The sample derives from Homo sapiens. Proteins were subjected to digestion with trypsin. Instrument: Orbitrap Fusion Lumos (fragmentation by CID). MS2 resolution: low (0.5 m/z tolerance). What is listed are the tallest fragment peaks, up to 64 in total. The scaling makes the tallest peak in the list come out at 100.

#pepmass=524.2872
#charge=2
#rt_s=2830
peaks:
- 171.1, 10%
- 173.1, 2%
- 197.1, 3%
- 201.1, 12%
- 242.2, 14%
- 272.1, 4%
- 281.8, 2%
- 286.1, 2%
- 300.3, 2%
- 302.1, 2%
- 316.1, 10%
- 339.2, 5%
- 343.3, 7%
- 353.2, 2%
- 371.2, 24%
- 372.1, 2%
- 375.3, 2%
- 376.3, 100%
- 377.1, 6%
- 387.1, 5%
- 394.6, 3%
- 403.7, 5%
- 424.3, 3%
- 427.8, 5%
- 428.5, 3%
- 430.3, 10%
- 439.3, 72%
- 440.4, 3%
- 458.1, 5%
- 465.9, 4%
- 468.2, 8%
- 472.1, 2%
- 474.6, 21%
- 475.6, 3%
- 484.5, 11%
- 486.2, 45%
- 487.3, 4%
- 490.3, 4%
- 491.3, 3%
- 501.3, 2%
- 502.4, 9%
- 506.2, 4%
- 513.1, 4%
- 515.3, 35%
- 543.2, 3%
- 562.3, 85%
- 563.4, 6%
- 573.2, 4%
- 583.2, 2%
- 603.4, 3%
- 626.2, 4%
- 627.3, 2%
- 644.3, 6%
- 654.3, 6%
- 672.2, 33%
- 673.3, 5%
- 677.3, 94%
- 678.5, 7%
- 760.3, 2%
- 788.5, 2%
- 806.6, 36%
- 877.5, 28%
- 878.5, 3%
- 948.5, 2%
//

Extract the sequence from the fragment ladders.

The neutral mass calculated from the precursor m/z 524.2872 and charge 2+ is 1046.560 Da.

y-ion series, C-terminus onward, starting at 19.018 (water plus a proton):
y1 376.3: +357.3 = K(+229.16)
y2 562.3: +186.0 = W
y3 677.3: +115.0 = D
y4 806.6: +129.3 = E
y5 877.5: +70.9 = A
y6 948.5: +71.0 = A
From the final y ion to the full peptide (MH+): 99.1 = V

b ladder, read from the N-terminal end, beginning with a proton (1.007):
b2 171.1: +170.1 = perhaps A + V, or G + L/I (order unknown)
b3 242.2: +71.1 = A
b4 371.2: +129.0 = E
b5 486.2: +115.0 = D
b6 672.2: +186.0 = W
Delta (MH+ - H2O - last b): 357.4 = K(+229.16)

Matched to VAAEDWK(+229.16), 1046.560 Da calc.

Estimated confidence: high, 99%
Fragment assignments: {"b2": 171.1, "b3": 242.2, "b4-H2O": 353.2, "b4": 371.2, "b4 isotope": 372.1, "y1": 376.3, "y1 isotope": 377.1, "y4 2+": 403.7, "y5-H2O 2+": 430.3, "y5 2+": 439.3, "b5-H2O": 468.2, "y6 2+": 474.6, "b5": 486.2, "b5 isotope": 487.3, "precursor-H2O 2+": 515.3, "y2": 562.3, "y2 isotope": 563.4, "a6": 644.3, "b6-H2O": 654.3, "b6": 672.2, "b6 isotope": 673.3, "y3": 677.3, "y3 isotope": 678.5, "y4-H2O": 788.5, "y4": 806.6, "y5": 877.5, "y5 isotope": 878.5, "y6": 948.5}